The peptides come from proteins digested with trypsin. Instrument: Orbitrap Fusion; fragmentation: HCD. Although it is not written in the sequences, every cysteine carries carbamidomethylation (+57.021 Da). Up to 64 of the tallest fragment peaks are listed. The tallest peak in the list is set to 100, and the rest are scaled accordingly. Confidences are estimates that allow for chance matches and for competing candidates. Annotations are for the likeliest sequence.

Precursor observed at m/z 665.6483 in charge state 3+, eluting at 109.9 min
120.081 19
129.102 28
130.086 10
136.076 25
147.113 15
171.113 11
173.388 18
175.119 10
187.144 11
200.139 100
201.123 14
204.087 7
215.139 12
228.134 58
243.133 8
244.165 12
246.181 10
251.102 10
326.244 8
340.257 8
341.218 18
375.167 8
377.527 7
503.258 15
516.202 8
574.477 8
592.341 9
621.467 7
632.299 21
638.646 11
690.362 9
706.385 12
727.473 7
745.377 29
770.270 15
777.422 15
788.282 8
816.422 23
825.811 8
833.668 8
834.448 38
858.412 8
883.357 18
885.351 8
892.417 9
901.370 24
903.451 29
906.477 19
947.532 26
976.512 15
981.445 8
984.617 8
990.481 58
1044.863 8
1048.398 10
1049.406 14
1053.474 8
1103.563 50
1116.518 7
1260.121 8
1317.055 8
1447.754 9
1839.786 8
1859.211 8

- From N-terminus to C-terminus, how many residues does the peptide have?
  Peptide length = 19 residues.

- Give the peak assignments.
  147.113	y1 +K
246.181	y2 +V
592.341	y6
706.385	y7 +N
777.422	y8 +A
834.448	y9 +G
947.532	y10 +L
690.362	y14++
788.282	b7
901.370	b8 +L
1048.398	b9 +M[+15.9949]
129.102	y1-H2O
130.086	y1-NH3
770.270	b7-H2O
883.357	b8-H2O
120.081	imm(F)
136.076	imm(Y)

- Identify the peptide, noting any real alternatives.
  EYGHEGDLM[+15.9949]LGANAAGFVK (high, 99%)